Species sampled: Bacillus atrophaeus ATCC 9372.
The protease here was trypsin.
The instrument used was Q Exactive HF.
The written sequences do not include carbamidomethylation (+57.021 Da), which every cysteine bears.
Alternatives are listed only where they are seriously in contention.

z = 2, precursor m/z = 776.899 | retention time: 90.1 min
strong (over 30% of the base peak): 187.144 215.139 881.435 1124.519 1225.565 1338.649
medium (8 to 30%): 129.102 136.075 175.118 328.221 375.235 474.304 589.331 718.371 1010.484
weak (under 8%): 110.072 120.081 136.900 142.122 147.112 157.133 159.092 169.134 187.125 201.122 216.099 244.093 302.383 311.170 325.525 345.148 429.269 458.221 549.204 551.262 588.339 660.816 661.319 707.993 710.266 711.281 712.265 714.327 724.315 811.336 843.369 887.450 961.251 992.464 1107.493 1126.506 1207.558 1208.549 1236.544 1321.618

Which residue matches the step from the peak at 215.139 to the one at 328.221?
The gap comes to 113.082. The residue that fits is leucine or isoleucine (L/I), residue mass 113.084.

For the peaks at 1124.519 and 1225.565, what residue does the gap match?
Taking the difference yields 101.046, in agreement with threonine (T), residue mass 101.048.

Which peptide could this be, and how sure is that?
TILTNEYEDVSLR
Reliability: 99%

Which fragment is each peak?
ion	m/z
y1	175.118
y3	375.235
y4	474.304
y5	589.331
y6	718.371
y7	881.435
y8	1010.484
y9	1124.519
y10	1225.565
y11	1338.649
b2	215.139
b3	328.221
b4	429.269
y8-H2O	992.464
y9-NH3	1107.493
y10-H2O	1207.558
y10-NH3	1208.549
y11-NH3	1321.618
y11-NH3++	661.319
a2	187.144
internal SL	201.122
internal TN	216.099
internal NE	244.093
internal LTNE	458.221
imm(Y)	136.075

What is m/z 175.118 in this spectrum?
You are looking at y1 at m/z 175.118, which corresponds to the last residue (R), charge 1+.

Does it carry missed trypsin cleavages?
No missed sites.

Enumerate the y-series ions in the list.
y1, y3, y4, y5, y6, y7, y8, y9, y10 and y11.